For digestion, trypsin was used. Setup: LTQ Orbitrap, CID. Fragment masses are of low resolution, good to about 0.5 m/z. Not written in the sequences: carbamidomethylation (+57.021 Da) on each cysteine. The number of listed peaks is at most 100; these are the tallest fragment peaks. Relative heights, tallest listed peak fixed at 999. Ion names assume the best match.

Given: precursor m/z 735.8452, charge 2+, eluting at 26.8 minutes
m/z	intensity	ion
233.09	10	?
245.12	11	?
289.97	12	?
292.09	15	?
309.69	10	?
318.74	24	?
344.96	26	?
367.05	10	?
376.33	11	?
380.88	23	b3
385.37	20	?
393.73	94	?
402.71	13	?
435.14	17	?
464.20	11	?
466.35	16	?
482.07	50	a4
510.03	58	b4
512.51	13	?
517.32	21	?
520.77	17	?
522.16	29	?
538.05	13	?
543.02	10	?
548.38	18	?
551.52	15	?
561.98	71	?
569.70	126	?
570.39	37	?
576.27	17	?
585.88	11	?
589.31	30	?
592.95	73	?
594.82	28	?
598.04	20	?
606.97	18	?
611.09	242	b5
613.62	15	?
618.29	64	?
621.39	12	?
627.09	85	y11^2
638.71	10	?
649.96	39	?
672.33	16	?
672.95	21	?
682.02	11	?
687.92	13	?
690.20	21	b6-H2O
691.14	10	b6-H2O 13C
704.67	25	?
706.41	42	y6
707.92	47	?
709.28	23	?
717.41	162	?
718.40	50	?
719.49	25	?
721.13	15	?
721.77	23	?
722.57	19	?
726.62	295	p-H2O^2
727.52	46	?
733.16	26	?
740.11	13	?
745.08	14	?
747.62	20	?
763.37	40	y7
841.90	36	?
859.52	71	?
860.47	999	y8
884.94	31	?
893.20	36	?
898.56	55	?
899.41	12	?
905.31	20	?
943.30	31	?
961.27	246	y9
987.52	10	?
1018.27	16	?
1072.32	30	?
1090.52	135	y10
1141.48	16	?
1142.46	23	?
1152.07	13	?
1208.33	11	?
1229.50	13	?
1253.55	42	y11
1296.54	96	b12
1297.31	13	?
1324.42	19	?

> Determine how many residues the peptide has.
13 amino acid residues.

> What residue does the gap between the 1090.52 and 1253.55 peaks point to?
The residue mass of tyrosine (Y) is 163.06, which matches the gap of 163.03.

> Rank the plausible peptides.
GCYETPGGTIM[Oxidation]LR
Assignment confidence: 99%